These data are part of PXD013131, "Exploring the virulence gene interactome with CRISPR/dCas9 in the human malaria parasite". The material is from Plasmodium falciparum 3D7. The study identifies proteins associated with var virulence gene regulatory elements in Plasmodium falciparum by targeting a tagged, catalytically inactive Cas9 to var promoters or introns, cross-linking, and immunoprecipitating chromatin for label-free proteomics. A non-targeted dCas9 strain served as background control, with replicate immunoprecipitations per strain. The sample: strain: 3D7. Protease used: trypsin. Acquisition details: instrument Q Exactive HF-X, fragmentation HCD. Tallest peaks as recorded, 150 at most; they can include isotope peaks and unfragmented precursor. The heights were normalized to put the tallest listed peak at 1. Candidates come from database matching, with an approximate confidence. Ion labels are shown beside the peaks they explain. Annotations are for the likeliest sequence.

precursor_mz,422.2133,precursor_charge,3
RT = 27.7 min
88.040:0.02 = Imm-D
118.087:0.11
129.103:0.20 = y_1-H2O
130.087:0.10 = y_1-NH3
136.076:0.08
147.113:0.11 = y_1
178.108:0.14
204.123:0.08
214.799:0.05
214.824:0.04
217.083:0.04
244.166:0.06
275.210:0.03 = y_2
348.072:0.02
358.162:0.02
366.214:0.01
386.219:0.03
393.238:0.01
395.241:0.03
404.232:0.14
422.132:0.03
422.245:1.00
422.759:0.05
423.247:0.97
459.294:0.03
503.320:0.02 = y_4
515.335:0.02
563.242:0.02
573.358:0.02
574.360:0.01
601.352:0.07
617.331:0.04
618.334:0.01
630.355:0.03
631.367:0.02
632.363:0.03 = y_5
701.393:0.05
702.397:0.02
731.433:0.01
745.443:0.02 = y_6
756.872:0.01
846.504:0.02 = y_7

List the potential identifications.
  SSDETLEDIKK - 99%

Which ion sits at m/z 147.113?
The signal at m/z 147.113 corresponds to y_1, namely the last residue (K), charge 1+.

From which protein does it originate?
26S proteasome regulatory subunit RPN11, putative (PF3D7_1368100, Q8ID28), residues 242 to 252.

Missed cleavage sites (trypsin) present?
The sequence shows 1: after K10.